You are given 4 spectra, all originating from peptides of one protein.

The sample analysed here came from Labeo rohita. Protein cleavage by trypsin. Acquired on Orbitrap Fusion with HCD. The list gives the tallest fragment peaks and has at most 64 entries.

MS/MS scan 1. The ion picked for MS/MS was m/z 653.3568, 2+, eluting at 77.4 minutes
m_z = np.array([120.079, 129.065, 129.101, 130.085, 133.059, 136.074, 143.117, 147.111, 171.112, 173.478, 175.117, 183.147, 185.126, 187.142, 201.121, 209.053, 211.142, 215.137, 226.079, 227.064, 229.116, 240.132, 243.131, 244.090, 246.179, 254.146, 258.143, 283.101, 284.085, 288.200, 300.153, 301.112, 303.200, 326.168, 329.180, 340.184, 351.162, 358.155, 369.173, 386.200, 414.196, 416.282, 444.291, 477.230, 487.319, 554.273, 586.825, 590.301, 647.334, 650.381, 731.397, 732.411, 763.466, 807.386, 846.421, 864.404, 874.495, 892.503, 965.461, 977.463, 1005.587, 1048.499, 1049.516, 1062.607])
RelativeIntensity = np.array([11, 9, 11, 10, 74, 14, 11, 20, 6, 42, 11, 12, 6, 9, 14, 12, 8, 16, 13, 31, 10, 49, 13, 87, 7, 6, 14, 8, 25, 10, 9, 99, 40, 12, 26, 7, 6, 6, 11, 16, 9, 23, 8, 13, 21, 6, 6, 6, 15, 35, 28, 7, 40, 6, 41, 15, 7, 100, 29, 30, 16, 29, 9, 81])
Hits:
* DQGIELYAIGVK (prob. 99%)
Peaks accounted for:
129.101 y1-H2O
130.085 y1-NH3
136.074 immonium Y
143.117 internal GI-CO
147.111 y1
171.112 internal GI
185.126 internal AI
215.137 internal IE-CO
226.079 b2-H2O
227.064 b2-NH3
243.131 internal IE
244.090 b2
246.179 y2
283.101 b3-H2O
284.085 b3-NH3
300.153 internal GIE
301.112 b3
303.200 y3
386.200 a4
414.196 b4
416.282 y4
477.230 internal ELYA
487.319 y5
650.381 y6
763.466 y7
874.495 y8-H2O
892.503 y8
1005.587 y9
1062.607 y10

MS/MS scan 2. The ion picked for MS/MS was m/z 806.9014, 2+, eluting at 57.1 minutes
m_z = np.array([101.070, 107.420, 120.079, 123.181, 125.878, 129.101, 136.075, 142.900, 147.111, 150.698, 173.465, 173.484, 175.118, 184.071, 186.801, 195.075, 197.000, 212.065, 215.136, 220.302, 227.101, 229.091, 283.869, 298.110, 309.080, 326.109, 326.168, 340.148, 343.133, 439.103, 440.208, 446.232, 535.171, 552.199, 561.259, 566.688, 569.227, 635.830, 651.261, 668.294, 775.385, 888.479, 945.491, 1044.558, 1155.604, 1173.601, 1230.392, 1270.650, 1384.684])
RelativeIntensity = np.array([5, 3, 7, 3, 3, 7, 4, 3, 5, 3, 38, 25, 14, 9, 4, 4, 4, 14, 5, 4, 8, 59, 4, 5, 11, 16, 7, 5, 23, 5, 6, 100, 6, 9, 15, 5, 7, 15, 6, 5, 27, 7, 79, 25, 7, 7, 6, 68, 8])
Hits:
* NNNPEVGLTIDPSSR (prob. 99%)
Peaks accounted for:
175.118 y1
212.065 b2-NH3
215.136 internal LT
227.101 internal PE
229.091 b2
326.109 b3-NH3
326.168 internal PEV
343.133 b3
440.208 internal NPEV
446.232 y4
552.199 b5-NH3
561.259 y5
569.227 b5
635.830 y12++
668.294 b6
775.385 y7
888.479 y8
945.491 y9
1044.558 y10
1173.601 y11
1270.650 y12
1384.684 y13

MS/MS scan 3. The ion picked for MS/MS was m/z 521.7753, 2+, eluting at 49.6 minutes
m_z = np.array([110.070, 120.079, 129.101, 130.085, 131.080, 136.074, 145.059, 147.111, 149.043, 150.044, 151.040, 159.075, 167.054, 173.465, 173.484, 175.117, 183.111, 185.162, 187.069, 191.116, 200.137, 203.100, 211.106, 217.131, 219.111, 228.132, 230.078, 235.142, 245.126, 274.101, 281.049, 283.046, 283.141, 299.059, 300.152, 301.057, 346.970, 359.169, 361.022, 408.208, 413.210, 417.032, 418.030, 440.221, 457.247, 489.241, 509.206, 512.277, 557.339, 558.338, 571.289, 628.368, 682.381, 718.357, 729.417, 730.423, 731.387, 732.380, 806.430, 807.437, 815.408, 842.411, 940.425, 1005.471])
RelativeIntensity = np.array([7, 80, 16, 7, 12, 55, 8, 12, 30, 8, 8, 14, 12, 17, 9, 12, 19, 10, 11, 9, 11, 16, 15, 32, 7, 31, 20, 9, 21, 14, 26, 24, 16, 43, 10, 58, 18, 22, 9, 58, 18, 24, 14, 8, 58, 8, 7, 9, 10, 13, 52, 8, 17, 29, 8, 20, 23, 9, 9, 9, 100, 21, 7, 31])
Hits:
* LNPFNPANR (prob. 98%)
Peaks accounted for:
120.079 immonium F
175.117 y1
200.137 a2
211.106 b2-NH3
228.132 b2
359.169 internal NPF
408.208 y7++
440.221 y4-NH3
457.247 y4
571.289 y5
718.357 y6
815.408 y7
Likely co-fragmented peptide: ASGEIVYC[+57.0215]GLVHEK/3 at m/z 521.26, with y1 147.111, b2 159.075, y3 413.210, y4 512.277, y6 682.381, y7 842.411, y8 1005.471

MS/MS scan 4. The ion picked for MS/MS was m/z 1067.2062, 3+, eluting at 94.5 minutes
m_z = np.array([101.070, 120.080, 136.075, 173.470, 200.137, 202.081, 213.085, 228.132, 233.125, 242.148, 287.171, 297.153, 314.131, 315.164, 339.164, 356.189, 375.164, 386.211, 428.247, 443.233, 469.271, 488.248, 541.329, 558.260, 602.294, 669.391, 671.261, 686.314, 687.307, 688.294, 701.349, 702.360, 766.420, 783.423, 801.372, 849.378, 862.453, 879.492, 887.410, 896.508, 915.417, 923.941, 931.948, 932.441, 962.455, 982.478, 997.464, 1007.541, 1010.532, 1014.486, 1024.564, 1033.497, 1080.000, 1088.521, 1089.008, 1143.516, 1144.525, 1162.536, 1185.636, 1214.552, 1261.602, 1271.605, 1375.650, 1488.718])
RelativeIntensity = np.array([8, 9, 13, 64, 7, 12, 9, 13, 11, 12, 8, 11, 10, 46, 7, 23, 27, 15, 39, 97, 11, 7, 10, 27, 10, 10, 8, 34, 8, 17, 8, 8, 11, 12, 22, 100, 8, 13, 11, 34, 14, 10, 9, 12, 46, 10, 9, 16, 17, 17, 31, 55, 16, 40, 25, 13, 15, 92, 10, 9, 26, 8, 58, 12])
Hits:
* NSIILQNLQPDTPYNINVEAIYQDGPGGR (prob. 99%)
Peaks accounted for:
101.070 immonium Q
136.075 immonium Y
200.137 internal NL-CO
202.081 b2
213.085 internal PD
228.132 internal NL
242.148 internal LQ
287.171 a3
297.153 b3-H2O
314.131 internal PDT
315.164 b3
356.189 internal LQN
375.164 internal PYN
386.211 y4
428.247 b4
443.233 y5
469.271 internal ILQN
488.248 internal PYNI
541.329 b5
558.260 y6
669.391 b6
686.314 y7
783.423 b7
849.378 y8
879.492 b8-NH3
896.508 b8
931.948 y17++
932.441 y17++ isotope
962.455 y9
982.478 y18++
1007.541 b9-NH3
1024.564 b9
1033.497 y10
1080.000 y20-NH3++
1088.521 y20++
1143.516 y21-H2O++
1144.525 y11-H2O
1162.536 y11
1261.602 y12
1375.650 y13
1488.718 y14

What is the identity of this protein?
Collagen alpha-1(XII) chain (ROHU_008913, A0A498M2L1).